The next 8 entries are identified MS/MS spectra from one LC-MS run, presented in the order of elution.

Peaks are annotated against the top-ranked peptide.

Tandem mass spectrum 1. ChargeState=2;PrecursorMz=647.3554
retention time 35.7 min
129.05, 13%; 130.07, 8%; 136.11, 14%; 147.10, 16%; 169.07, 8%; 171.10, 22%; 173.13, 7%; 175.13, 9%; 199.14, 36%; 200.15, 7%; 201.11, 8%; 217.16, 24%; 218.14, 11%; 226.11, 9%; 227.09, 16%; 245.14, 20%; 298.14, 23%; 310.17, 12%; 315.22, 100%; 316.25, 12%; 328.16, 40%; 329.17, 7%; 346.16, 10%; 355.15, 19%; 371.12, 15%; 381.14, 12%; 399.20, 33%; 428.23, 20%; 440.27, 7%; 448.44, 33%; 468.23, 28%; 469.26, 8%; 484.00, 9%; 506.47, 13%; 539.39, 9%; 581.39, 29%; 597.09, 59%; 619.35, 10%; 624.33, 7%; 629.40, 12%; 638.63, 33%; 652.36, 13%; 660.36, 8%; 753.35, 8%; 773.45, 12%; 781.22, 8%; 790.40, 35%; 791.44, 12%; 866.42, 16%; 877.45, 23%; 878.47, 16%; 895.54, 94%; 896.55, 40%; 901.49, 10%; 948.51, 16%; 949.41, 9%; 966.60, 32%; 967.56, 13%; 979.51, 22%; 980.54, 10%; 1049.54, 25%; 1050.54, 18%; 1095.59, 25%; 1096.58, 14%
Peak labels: 147.10 y1+ +K | 218.14 y2+ +A | 315.22 y3+ +P | 428.23 y4+ +I | 895.54 y8+ | 448.44 y8++ | 966.60 y9+ +A | 484.00 y9++ | 1095.59 y10+ +E | 597.09 y11++ +P | 199.14 b2+ +TP | 328.16 b3+ +E | 399.20 b4+ +A | 624.33 b6+ +PQ | 753.35 b7+ +E | 866.42 b8+ +I | 979.51 b9+ +I | 129.05 y1-H2O+ | 201.11 y2-NH3+ | 298.14 y3-NH3+ | 948.51 y9-H2O+ | 310.17 b3-H2O+ | 381.14 b4-H2O+ | 171.10 a2+ | 371.12 a4+ | 468.23 a5+ | 638.63 precursor-H2O++ | 896.55 y8+ isotope | 949.41 y9-H2O+ isotope | 967.56 y9+ isotope | 980.54 b9+ isotope | 1096.58 y10+ isotope
Proposed peptide: TPEAPQEIIPAK (99%)
Mass error: -1.1 ppm; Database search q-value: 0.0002; Measured neutral mass: 1292.696 Da

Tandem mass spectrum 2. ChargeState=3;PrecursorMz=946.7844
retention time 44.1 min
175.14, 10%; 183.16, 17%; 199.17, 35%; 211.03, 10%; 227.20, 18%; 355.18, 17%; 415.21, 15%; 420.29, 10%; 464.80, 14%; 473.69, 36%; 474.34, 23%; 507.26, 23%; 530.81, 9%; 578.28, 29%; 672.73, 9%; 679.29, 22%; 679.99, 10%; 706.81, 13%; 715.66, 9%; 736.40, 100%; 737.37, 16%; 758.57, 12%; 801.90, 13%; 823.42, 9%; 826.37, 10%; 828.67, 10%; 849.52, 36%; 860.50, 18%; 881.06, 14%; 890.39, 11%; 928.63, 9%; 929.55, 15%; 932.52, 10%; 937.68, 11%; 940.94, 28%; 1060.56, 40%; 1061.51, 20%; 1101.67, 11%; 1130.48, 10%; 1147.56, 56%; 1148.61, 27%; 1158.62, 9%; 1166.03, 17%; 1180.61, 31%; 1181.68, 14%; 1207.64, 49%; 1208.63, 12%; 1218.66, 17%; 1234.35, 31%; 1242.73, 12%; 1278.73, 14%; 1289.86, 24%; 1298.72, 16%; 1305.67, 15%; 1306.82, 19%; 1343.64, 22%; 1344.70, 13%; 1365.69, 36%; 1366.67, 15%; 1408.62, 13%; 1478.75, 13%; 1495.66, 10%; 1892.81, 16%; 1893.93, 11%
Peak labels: 175.14 y1+ +R | 420.29 y4+ +SSA | 507.26 y5+ +S | 578.28 y6+ +A | 679.29 y7+ +T | 736.40 y8+ +G | 849.52 y9+ +L | 473.69 y10++ +P | 1060.56 y11+ +N | 530.81 y11++ | 1147.56 y12+ +S | 1218.66 y13+ +A | 1305.67 y14+ +S | 1408.62 y15+ +C | 1495.66 y16+ +S | 1242.73 y25++ | 1306.82 y26++ +Q | 227.20 b2+ +IL | 355.18 b3+ +Q | 1180.61 b11+ | 1343.64 b12+ +Y | 1892.81 b18+ | 929.55 y10-NH3+ | 758.57 b14-H2O++ | 801.90 b15-H2O++ | 881.06 b17-H2O++ | 199.17 a2+ | 890.39 b17++ or b8-H2O+ | 940.94 precursor-H2O+++ | 737.37 y8+ isotope | 1061.51 y11+ isotope | 1148.61 y12+ isotope | 1181.68 b11+ isotope | 1344.70 b12+ isotope | 1893.93 b18+ isotope
Proposed peptide: ILQTDLSHSGQYSCSASNPLGTASSSAR (90%)
Measured neutral mass: 2837.331 Da

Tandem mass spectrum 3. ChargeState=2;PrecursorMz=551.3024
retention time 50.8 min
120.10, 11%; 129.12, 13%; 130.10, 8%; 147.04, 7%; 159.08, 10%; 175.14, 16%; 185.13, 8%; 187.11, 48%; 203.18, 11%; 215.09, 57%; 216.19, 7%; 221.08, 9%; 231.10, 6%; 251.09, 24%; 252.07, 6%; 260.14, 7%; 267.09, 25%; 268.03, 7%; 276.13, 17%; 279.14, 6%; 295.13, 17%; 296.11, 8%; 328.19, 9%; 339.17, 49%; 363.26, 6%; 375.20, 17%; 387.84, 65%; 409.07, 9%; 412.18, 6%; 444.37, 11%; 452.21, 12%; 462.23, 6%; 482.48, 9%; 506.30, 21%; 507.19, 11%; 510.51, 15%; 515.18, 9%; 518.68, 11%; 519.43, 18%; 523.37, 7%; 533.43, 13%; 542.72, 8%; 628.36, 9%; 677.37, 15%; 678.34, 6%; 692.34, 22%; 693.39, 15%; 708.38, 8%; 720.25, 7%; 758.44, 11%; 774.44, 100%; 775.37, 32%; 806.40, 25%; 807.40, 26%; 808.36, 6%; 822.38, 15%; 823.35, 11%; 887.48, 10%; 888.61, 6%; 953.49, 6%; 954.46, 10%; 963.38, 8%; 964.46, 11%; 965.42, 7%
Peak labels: 147.04 y1+ +K | 260.14 y2+ +L | 363.26 y3+ +C | 462.23 y4+ +V | 533.43 y5+ +A | 267.09 y5++ | 677.37 y7+ +GS | 339.17 y7++ | 774.44 y8+ +P | 387.84 y8++ | 887.48 y9+ +L | 215.09 b2+ +DV | 328.19 b3+ +L | 129.12 y1-H2O+ | 187.11 a2+ | 444.37 y4-H2O+ or y9++ | 678.34 y7+ isotope | 775.37 y8+ isotope | 888.61 y9+ isotope
Proposed peptide: DVLPGSAVCLK (90%)
Measured neutral mass: 1100.590 Da

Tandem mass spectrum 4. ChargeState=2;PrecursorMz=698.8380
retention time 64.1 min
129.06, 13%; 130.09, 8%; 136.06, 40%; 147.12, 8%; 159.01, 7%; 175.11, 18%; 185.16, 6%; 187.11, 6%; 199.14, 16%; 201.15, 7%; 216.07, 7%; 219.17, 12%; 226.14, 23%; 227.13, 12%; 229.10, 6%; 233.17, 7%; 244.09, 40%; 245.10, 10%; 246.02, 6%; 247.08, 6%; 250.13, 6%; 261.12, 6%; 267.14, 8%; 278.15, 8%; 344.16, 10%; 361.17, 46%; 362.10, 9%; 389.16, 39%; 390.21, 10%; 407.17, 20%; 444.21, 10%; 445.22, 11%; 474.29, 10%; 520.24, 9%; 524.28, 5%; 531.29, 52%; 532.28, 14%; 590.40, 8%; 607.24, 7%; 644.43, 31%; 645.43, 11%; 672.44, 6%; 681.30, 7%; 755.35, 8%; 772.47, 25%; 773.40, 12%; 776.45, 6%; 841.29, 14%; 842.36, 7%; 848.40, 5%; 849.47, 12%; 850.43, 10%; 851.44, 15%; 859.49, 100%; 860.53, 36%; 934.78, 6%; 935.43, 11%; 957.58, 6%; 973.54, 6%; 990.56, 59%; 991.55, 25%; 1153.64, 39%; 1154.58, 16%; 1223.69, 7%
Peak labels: 175.11 y1+ +R | 361.17 y2+ +W | 474.29 y3+ +I | 531.29 y4+ +G | 644.43 y5+ +L | 772.47 y6+ +Q | 859.49 y7+ +S | 990.56 y8+ +M | 1153.64 y9+ +Y | 244.09 b2+ +EN | 407.17 b3+ +Y | 344.16 y2-NH3+ | 755.35 y6-NH3+ | 973.54 y8-NH3+ | 226.14 b2-H2O+ | 389.16 b3-H2O+ | 520.24 b4-H2O+ | 607.24 b5-H2O+ | 848.40 b7-H2O+ | 216.07 a2+ | 136.06 Imm-Y | 159.01 Imm-W | 362.10 y2+ isotope | 532.28 y4+ isotope | 645.43 y5+ isotope | 773.40 y6+ isotope | 860.53 y7+ isotope | 991.55 y8+ isotope | 1154.58 y9+ isotope
Proposed peptide: ENYMSQLGIWR (99%)
Mass error: +0.7 ppm; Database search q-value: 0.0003; Measured neutral mass: 1395.661 Da

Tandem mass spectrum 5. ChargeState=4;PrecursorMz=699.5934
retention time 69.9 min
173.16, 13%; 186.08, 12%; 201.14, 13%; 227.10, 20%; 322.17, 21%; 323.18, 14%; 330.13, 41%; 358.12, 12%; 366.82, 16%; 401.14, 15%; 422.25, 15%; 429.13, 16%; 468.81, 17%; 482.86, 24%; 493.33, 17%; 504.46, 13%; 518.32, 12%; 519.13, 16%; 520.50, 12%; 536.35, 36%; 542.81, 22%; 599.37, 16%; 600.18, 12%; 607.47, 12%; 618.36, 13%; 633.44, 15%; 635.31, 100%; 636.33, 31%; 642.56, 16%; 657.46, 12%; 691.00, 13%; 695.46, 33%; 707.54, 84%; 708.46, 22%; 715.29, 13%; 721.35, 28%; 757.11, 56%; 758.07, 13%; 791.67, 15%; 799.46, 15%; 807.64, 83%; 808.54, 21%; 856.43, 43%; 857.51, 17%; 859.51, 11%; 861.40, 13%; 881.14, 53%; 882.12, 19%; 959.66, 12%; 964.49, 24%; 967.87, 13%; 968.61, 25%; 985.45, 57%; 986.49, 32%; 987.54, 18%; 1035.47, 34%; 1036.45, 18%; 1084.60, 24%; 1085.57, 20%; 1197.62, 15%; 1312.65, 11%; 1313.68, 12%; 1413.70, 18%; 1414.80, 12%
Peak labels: 322.17 y2+ +FR | 799.46 y6+ | 856.43 y7+ +G | 985.45 y8+ +E | 493.33 y8++ | 1084.60 y9+ +V | 542.81 y9++ | 1197.62 y10+ +L | 599.37 y10++ | 1312.65 y11+ +D | 1413.70 y12+ +T | 707.54 y12++ | 757.11 y13++ +V | 807.64 y14++ +T | 881.14 y15++ +F | 967.87 y17++ +CA | 721.35 y19+++ +PE | 186.08 b2+ +AN | 422.25 b4+ +HV | 536.35 b5+ +N | 635.31 b6+ +V | 366.82 b7++ +P | 861.40 b8+ +E | 964.49 b9+ +C | 482.86 b9++ | 1035.47 b10+ +A | 642.56 b12++ +FT | 618.36 b6-NH3+ | 633.44 b12-H2O++ | 518.32 b10++ or b5-H2O+ | 695.46 precursor-H2O++++ | 636.33 b6+ isotope | 857.51 y7+ isotope | 986.49 y8+ isotope | 1036.45 b10+ isotope | 1085.57 y9+ isotope | 1414.80 y12+ isotope
Proposed peptide: ANHVNVPECAFTVTDLVEGGKYEFR (90%)
Measured neutral mass: 2794.344 Da

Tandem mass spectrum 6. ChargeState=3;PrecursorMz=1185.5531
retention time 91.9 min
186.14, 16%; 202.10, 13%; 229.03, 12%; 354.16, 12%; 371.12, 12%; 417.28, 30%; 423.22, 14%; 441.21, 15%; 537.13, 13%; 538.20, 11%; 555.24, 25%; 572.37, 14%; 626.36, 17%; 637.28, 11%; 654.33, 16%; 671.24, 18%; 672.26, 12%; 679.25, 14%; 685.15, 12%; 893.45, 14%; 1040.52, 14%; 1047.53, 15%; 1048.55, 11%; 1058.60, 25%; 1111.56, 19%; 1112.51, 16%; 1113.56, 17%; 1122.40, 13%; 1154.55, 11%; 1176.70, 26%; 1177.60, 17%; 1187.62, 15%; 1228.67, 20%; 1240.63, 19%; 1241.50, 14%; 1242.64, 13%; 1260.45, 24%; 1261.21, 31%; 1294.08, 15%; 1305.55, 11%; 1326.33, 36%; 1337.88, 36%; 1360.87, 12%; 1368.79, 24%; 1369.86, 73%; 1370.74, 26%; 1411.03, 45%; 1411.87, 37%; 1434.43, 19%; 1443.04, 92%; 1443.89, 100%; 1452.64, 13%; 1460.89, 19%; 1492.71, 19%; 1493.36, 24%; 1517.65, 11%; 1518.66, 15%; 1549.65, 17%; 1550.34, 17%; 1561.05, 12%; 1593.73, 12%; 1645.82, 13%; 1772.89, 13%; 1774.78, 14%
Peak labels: 417.28 y3+ +QNR | 679.25 y5+ +M[+15.9949]D | 893.45 y7+ +TI | 1040.52 y8+ +F | 1111.56 y9+ +A | 1240.63 y10+ +E | 1368.79 y11+ +K | 685.15 y11++ | 1772.89 y14+ +QEF | 1122.40 y18++ | 1260.45 y20++ +FE | 1443.04 y23++ +FSM | 1549.65 y25++ +NV | 186.14 b3+ +AGG | 371.12 b5+ +AN | 572.37 b7+ +SN | 671.24 b8+ +V | 354.16 b5-NH3+ | 441.21 b6-NH3+ | 555.24 b7-NH3+ | 654.33 b8-NH3+ | 1112.51 y9+ isotope | 1241.50 y10+ isotope
Proposed peptide: AGGANSNVFSMFEQTQIQEFKEAFTIM[+15.9949]DQNR (99%)
Mass error: +3.7 ppm; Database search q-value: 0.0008; Measured neutral mass: 3553.637 Da

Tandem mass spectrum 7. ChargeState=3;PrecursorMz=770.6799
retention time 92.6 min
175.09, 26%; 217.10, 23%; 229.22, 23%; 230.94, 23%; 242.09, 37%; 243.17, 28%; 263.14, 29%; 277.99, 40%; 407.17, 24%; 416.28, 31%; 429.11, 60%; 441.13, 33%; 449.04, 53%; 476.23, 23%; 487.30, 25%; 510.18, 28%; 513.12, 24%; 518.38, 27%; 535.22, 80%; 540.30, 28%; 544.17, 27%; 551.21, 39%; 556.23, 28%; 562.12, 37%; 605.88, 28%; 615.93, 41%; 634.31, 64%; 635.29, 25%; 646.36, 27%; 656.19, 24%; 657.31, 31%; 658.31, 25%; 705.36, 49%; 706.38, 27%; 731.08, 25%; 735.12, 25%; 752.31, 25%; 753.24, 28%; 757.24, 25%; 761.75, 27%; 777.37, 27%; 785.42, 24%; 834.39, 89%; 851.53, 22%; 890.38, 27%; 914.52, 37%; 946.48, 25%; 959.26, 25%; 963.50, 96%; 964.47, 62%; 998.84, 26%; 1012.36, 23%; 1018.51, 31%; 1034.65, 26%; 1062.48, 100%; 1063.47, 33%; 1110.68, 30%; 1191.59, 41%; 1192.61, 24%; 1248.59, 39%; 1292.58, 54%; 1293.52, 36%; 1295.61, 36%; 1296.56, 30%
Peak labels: 175.09 y1+ +R | 277.99 y2+ +C | 407.17 y3+ +E | 535.22 y4+ +Q | 634.31 y5+ +V | 705.36 y6+ +A | 834.39 y7+ +E | 963.50 y8+ +E | 1062.48 y9+ +V | 1191.59 y10+ +E | 1292.58 y11+ +T | 263.14 b2+ +M[+15.9949]D | 449.04 b4+ +AD | 562.12 b5+ +L | 777.37 b7+ +SQ | 890.38 b8+ +L | 1018.51 b9+ +Q | 1248.59 b11+ +TE | 946.48 y8-NH3+ | 544.17 b5-H2O+ | 615.93 b11-H2O++ | 635.29 y5+ isotope | 706.38 y6+ isotope | 964.47 y8+ isotope | 1063.47 y9+ isotope | 1192.61 y10+ isotope | 1293.52 y11+ isotope
Proposed peptide: M[+15.9949]DADLSQLQTEVEEAVQECR (90%)
Measured neutral mass: 2309.018 Da

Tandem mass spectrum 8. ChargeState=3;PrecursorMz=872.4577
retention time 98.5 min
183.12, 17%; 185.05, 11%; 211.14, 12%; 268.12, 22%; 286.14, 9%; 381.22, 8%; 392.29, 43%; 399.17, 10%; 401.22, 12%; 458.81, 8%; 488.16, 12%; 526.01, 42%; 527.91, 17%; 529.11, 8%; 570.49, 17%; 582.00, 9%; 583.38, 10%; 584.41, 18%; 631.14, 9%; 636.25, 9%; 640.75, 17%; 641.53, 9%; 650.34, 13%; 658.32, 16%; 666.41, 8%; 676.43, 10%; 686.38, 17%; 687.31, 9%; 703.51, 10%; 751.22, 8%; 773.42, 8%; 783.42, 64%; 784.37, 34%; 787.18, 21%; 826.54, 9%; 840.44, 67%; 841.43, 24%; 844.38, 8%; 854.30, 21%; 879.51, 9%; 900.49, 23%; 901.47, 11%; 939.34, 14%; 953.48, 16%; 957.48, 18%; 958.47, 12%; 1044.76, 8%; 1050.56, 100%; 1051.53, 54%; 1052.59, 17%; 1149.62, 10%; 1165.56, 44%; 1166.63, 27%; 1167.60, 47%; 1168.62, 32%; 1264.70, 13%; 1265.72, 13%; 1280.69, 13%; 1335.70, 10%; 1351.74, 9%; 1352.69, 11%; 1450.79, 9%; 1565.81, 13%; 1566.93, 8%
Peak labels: 401.22 y3+ +PER | 488.16 y4+ +S | 686.38 y6+ +PT | 783.42 y7+ +P | 392.29 y7++ | 840.44 y8+ +G | 953.48 y9+ +L | 1050.56 y10+ +P | 526.01 y10++ | 1165.56 y11+ +D | 583.38 y11++ | 1264.70 y12+ +V | 1335.70 y13+ +A | 183.12 b4++ | 658.32 b7+ +PPV | 900.49 b9+ +EI | 957.48 b10+ +G | 527.91 b11++ +P | 1167.60 b12+ +I | 584.41 b12++ | 1280.69 b13+ +L | 640.75 b13++ | 1351.74 b14+ +A | 676.43 b14++ | 1450.79 b15+ +V | 1565.81 b16+ +D | 286.14 y2-H2O+ | 1149.62 b12-H2O+ | 879.51 b18-H2O++ | 687.31 y6+ isotope | 784.37 y7+ isotope | 841.43 y8+ isotope | 901.47 b9+ isotope | 958.47 b10+ isotope | 1051.53 y10+ isotope | 1166.63 y11+ isotope | 1168.62 b12+ isotope | 1265.72 y12+ isotope | 1566.93 b16+ isotope
Proposed peptide: FGCGPPVEIGPILAVDPLGPPTSPER (90%)
Measured neutral mass: 2614.351 Da

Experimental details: Sample origin: Homo sapiens. Sample details: material: skeletal muscle biopsy; clinical group: healthy (no neuromuscular disorder); extract: whole tissue protein lysate, tryptic digest. The protease here was trypsin. For these measurements the instrument was Orbitrap Fusion Lumos and fragmentation was done by HCD. Low-resolution MS/MS; allow 0.5 m/z on fragment masses.